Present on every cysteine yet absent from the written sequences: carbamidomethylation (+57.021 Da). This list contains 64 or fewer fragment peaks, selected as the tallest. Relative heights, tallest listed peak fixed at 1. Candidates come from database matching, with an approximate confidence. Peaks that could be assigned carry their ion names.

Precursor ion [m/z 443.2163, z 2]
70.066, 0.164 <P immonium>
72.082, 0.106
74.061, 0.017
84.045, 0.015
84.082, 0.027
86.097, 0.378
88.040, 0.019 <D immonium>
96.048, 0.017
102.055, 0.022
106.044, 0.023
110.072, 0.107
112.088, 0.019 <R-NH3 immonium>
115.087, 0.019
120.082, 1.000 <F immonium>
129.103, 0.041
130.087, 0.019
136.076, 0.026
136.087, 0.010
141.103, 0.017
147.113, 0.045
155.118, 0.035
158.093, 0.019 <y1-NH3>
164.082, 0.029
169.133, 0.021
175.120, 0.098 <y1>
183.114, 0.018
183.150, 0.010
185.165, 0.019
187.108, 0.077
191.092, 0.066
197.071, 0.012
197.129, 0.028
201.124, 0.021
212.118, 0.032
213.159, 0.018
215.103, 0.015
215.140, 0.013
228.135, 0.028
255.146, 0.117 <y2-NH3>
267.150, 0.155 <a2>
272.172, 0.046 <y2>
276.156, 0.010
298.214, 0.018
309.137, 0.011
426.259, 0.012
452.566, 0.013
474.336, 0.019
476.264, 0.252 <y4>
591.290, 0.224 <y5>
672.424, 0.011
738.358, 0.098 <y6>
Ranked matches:
- FFDGFPR, confident, 99%
PTMs: none
Calculated mass: 884.4181 Da
Precursor error: -0.0 ppm
Explained intensity: 61%
Cleavages seen: 5 of 6
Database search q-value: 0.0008
Protein: Citrate synthase (gltA2, A0ABY3Z882)
Location: 125-131
Taxon: Streptomyces rimosus
Order not fixed by the main ion series: G4-F5

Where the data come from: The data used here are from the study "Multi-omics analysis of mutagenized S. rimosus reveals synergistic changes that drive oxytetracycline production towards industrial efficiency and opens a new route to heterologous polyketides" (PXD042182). Source organism: Streptomyces rimosus subsp. rimosus. Sample details: material: cells. The protease used was trypsin. Analysis was carried out on Q Exactive HF. Fragment peaks have been charge-reduced to 1+ wherever their charge could be determined.